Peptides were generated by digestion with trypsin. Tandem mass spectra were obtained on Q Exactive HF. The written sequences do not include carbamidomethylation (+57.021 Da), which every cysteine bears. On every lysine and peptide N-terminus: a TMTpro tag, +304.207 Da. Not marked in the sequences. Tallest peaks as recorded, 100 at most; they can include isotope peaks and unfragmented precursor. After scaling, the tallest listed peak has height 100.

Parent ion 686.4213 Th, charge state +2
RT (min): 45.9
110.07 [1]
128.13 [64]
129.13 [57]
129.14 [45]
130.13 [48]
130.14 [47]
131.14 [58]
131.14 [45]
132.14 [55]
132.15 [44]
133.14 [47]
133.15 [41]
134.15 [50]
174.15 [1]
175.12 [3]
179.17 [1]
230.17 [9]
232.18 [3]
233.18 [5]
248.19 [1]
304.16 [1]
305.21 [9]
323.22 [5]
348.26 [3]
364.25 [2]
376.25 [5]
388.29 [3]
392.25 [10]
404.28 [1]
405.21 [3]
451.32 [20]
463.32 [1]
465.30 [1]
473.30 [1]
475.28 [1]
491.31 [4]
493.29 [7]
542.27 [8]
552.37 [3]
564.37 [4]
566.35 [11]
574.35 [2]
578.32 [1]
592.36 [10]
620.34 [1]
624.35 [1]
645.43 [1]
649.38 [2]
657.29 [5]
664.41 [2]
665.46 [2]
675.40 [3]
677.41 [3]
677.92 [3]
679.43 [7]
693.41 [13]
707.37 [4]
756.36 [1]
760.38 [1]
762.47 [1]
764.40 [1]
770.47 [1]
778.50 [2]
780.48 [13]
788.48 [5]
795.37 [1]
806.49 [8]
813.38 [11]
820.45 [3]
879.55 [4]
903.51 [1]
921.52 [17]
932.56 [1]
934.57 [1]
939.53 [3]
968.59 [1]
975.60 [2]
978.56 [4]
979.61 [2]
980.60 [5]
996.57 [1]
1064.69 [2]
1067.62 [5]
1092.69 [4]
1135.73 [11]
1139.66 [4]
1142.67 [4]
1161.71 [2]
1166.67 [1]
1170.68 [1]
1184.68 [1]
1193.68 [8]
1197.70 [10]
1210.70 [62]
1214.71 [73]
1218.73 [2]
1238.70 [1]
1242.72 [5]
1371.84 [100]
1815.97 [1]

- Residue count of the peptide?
  It has 7 residues.

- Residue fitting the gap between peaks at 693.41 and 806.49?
  The two peaks differ by 113.08; this matches leucine or isoleucine (L/I), residue mass 113.08.

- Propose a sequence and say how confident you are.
  STVTIDK
Certainty: 99%

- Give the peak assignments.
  {"1371.84": "precursor", "128.13": "reporter", "131.14": "reporter", "129.13": "reporter", "132.14": "reporter", "134.15": "reporter", "130.13": "reporter", "130.14": "reporter", "133.14": "reporter", "131.14": "reporter", "129.14": "reporter", "132.15": "reporter", "133.15": "reporter", "451.32": "y1", "921.52": "b6", "693.41": "b4", "780.48": "y4", "566.35": "y2", "592.36": "b3", "392.25": "b1", "305.21": "intact tag", "806.49": "b5", "493.29": "b2", "679.43": "y3", "980.60": "y6", "788.48": "b5-H2O", "879.55": "y5", "564.37": "a3", "677.92": "precursor-H2O(2+)+i", "677.41": "precursor-H2O(2+)", "675.40": "b4-H2O", "574.35": "b3-H2O", "778.50": "a5", "364.25": "a1", "762.47": "y4-H2O", "475.28": "b2-H2O", "465.30": "a2", "903.51": "b6-H2O"}

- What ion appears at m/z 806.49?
  The signal at m/z 806.49 corresponds to b5, namely the first 5 residues (STVTI), charge 1+.

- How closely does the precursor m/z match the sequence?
  Expected m/z 686.4206; deviation +1.0 ppm.

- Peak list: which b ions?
  b1, b2, b3, b4, b5 and b6.